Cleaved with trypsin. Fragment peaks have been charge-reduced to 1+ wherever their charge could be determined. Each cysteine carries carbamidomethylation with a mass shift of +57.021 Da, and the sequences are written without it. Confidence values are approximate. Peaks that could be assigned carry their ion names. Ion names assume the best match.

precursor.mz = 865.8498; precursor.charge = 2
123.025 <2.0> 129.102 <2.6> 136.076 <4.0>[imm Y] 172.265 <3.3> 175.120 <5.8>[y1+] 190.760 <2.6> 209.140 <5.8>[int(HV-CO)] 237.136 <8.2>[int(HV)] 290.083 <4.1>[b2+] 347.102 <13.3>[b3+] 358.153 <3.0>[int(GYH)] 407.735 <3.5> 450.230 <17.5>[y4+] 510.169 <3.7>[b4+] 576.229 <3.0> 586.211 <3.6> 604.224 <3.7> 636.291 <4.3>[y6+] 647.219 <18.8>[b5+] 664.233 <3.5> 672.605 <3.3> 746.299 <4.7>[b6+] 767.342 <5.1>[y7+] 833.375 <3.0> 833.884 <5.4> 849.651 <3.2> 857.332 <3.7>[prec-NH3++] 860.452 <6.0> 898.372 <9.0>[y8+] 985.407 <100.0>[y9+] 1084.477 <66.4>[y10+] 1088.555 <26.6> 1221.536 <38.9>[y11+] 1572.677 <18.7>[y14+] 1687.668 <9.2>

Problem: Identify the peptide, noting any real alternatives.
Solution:
1) [Carbamyl]-DMGYHVSMMADSTSR (90%)

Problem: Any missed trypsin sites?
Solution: Count: 0.

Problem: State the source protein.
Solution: H(+)-transporting two-sector ATPase (LOC113496116, A0A7E5VRS4, Trichoplusia ni), residues 339 to 353.

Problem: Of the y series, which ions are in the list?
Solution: y1, y4, y6, y7, y8, y9, y10, y11 and y14.